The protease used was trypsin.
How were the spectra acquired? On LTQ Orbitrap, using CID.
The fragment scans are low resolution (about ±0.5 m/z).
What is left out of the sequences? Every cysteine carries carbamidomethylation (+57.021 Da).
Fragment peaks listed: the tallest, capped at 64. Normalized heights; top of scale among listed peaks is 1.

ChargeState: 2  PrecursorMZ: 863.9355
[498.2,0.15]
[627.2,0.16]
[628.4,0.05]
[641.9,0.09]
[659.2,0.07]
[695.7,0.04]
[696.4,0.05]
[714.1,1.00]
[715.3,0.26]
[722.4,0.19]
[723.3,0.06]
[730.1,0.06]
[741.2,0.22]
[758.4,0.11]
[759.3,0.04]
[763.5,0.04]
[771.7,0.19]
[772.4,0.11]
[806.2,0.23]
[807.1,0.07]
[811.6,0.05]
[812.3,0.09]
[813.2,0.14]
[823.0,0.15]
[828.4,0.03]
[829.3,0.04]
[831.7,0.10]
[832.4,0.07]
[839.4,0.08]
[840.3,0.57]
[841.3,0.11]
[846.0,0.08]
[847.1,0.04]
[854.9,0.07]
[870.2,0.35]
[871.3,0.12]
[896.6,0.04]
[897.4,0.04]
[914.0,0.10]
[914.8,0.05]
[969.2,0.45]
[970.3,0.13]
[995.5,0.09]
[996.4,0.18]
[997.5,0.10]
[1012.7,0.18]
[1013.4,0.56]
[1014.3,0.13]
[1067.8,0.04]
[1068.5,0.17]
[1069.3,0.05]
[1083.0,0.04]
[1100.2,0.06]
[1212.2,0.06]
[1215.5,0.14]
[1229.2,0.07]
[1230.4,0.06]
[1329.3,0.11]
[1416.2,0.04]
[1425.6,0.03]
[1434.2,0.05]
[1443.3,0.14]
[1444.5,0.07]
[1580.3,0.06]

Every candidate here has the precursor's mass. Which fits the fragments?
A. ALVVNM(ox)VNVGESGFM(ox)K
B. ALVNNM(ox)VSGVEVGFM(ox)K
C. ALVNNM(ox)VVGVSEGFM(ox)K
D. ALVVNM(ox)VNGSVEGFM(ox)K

Result: C, ALVNNM(ox)VVGVSEGFM(ox)K. Tally of matched b and y ions: 11 for A, 13 for B, 20 for C and 13 for D.

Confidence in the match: 99%
Labelled peaks:
- 714.1: y6
- 840.3: b8-NH3
- 1013.4: b10
- 969.2: y9
- 870.2: y8
- 715.3: y6 M+1
- 741.2: b7-NH3
- 722.4: y13 2+
- 771.7: y14 2+
- 996.4: b10-NH3
- 1068.5: y10
- 627.2: y5
- 498.2: y4
- 1215.5: y11
- 1443.3: y13
- 813.2: y7
- 970.3: y9 M+1
- 1014.3: b10 M+1
- 871.3: y8 M+1
- 1329.3: y12
- 841.3: b8-NH3 M+1
- 758.4: b7
- 997.5: b10-NH3 M+1
- 641.9: b6-NH3
- 995.5: b10-H2O
- 839.4: b8-H2O
- 1444.5: y13 M+1
- 854.9: precursor-H2O 2+
- 659.2: b6
- 730.1: a7
- 1069.3: y10 M+1
- 628.4: y5 M+1
- 759.3: b7 M+1
- 829.3: a8
- 897.4: b9-NH3
- 1425.6: y13-H2O
- 828.4: y15 2+